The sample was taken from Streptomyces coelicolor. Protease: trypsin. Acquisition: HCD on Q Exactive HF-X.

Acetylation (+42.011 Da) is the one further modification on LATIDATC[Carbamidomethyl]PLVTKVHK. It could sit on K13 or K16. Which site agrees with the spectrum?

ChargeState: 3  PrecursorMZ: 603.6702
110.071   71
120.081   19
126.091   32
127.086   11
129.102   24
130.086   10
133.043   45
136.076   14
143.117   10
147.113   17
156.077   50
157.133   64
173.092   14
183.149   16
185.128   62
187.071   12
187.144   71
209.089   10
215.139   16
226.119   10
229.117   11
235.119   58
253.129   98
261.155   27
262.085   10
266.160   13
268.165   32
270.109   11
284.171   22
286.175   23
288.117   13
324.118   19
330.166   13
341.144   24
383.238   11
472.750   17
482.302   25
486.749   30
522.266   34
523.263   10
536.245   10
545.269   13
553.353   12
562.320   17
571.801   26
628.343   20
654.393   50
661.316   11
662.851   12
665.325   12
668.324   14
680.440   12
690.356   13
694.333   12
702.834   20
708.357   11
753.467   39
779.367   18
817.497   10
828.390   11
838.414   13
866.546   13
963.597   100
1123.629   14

Localized to K13: LATIDATC[Carbamidomethyl]PLVTK[Acetyl]VHK. Localization to K13 is in line with y(1) at 147.113, y(2) at 284.171 and y(3) at 383.238; localization to K16 is not.

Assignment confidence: firm, 99%
Matched peaks: 963.597 is y(8), 110.071 is H immonium, 157.133 is a(2), 185.128 is b(2), 654.393 is y(5), 133.043 is C(cam) immonium, 753.467 is y(6), 268.165 is b(3)-H2O, 126.091 is K(ac)-NH3 immonium, 482.302 is y(8)^2+, 129.102 is y(1)-H2O, 286.175 is b(3), 284.171 is y(2), 562.320 is y(9)^2+, 147.113 is y(1), 1123.629 is y(9), 288.117 is int(DAT), 266.160 is y(2)-H2O, 330.166 is int(TID), 866.546 is y(7), 553.353 is y(4), 383.238 is y(3), 270.109 is int(DAT-H2O), 828.390 is b(8)-H2O, 143.117 is K(ac) immonium, 130.086 is y(1)-NH3